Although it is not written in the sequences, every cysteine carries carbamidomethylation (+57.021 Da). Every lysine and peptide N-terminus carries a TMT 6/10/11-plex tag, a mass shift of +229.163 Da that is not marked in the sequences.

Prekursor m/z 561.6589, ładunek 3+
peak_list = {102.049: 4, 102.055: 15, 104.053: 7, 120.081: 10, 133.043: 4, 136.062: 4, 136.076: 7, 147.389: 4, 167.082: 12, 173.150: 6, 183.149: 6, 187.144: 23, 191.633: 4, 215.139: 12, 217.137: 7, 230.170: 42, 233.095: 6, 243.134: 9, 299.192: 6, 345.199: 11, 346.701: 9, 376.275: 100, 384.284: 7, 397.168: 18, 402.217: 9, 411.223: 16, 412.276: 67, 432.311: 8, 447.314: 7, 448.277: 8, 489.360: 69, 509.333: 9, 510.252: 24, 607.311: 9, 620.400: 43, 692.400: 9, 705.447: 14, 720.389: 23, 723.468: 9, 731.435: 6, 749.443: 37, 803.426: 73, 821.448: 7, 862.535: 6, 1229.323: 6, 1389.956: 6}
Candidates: {"S(+79.97)LPITIEMLK": "99%"}
Modified residues: phosphorylation on S1
Mass error: +3.2 ppm
Intensity explained: 74%
Taxon: Rattus norvegicus
Peak identities: 376.275 is y1; 489.360 is y2; 620.400 is y3; 749.443 is y4; 862.535 is y5; 397.168 is b1; 510.252 is b2; 607.311 is b3; 720.389 is b4; 731.435 is y4-H2O; 412.276 is b2-H3PO4; 509.333 is b3-H3PO4; 803.426 is b5-H2O; 187.144 is internal IT-CO; 215.139 is internal IT; 243.134 is internal IE; 102.055 is imm. E; 104.053 is imm. M; 230.170 is cleaved tag

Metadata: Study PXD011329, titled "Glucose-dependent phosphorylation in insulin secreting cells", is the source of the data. Sample origin: Rattus norvegicus. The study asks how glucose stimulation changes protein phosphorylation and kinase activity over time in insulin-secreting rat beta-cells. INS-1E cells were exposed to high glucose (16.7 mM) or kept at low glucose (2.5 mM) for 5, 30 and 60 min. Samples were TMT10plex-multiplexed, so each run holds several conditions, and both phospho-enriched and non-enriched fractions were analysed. RIPA lysis, TCEP reduction, iodoacetamide alkylation, methanol/chloroform precipitation, trypsin/LysC digestion, TMT10plex labelling and pooling, TiO2 phosphopeptide enrichment; nano RP-LC MS/MS on an LTQ Orbitrap Elite with C18 PepMap columns. Conditions of this sample: strain: INS-1E; material: cell lysate; medium: Krebs-Ringer bicarbonate HEPES buffer; extract: TiO2 phosphopeptide-enriched; multiplexed conditions: high glucose 16.7 mM and low glucose 2.5 mM at 5, 30 and 60 min. Proteins were proteolysed with trypsin. Measured on LTQ Orbitrap Elite.